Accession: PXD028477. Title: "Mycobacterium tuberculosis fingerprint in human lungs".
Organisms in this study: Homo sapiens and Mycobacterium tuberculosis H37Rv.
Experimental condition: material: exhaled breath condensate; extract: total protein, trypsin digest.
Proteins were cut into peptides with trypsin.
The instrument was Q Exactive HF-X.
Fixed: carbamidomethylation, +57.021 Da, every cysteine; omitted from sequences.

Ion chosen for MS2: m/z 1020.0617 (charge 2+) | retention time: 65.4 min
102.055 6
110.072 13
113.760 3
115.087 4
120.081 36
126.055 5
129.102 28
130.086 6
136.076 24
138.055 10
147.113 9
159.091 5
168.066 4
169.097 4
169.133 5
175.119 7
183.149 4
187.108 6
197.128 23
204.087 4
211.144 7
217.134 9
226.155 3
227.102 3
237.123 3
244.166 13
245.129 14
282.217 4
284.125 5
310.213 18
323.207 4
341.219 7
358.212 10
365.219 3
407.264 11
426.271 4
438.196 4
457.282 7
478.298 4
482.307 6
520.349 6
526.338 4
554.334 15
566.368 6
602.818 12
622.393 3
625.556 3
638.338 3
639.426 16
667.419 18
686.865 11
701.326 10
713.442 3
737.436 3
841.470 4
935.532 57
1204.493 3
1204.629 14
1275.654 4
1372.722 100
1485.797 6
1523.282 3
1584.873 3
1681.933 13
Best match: FPLPVIPAPGDPTPSAPPLR [90%]
Modifications: none
Monoisotopic mass: 2038.1251 Da
Explained intensity: 67%
Bond coverage: 11 of 19
Neutral mass: 2038.109 Da
Order not fixed by the main ion series: F1-P2, P9-D11, P12-T13, P14-A16, P17-L19
Annotated peaks: imm(F) (120.08); PA internal (169.10); PV-CO internal (169.13); y1 (175.12); PL-CO internal (183.15); PV internal (197.13); PL internal (211.14); a2 (217.13); b2 (245.13); LPV internal (310.21); b3 (358.21); PLPV internal (407.26); PAPGD internal (438.20); y4 (482.31); PLPVI internal (520.35); a5 (526.34); b5 (554.33); y12²⁺ (602.82); y13²⁺ (638.34); a6 (639.43); b6 (667.42); y14²⁺ (686.87); y7 (737.44); y17²⁺ (841.47); y9 (935.53); y12 (1204.63); y13 (1275.65); y14 (1372.72); y15 (1485.80); y16 (1584.87); y17 (1681.93)